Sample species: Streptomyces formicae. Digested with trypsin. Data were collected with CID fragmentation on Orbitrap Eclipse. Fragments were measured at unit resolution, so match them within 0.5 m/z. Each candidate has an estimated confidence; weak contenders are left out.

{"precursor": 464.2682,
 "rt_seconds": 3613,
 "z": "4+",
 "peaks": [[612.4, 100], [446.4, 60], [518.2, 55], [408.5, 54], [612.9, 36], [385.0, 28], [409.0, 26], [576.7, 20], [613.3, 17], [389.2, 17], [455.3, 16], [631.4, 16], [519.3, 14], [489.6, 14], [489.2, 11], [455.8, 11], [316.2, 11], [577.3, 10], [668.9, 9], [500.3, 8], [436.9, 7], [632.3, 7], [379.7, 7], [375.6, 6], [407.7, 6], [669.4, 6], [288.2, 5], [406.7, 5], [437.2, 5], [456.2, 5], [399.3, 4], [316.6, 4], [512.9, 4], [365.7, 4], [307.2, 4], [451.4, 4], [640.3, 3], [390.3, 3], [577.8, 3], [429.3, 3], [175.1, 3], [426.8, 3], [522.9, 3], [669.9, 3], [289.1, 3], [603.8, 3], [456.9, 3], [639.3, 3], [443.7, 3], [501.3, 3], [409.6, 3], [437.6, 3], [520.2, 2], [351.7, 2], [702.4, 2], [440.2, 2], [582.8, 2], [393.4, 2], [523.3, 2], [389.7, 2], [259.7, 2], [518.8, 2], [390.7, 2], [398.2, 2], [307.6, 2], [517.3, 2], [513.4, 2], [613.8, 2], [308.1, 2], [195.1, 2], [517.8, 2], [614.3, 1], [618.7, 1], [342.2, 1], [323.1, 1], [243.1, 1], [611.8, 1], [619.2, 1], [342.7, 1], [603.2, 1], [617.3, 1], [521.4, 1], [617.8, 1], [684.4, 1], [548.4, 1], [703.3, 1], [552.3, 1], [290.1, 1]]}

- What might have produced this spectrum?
  #1 [+304.2071]-HRPTLDQALETIR (high)

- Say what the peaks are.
  y1 175.1 | y2 288.2 | y3 389.2 | y4 518.2 | y5 631.4 | y5(2+) 316.2 | y6 702.4 | y6(2+) 351.7 | b5(2+) 455.3 | b7(2+) 576.7 | b7(3+) 385.0 | b8(2+) 612.4 | b8(3+) 408.5 | b9(2+) 668.9 | b9(3+) 446.4 | b10(3+) 489.6 | y4-18 500.3 | y5 M+1 632.3 | y6 M+1 703.3

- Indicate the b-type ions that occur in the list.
  b5, b7, b8, b9 and b10.

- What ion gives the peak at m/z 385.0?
  For m/z 385.0, the assignment is b7(3+): the first 7 residues (HRPTLDQ), charge 3+.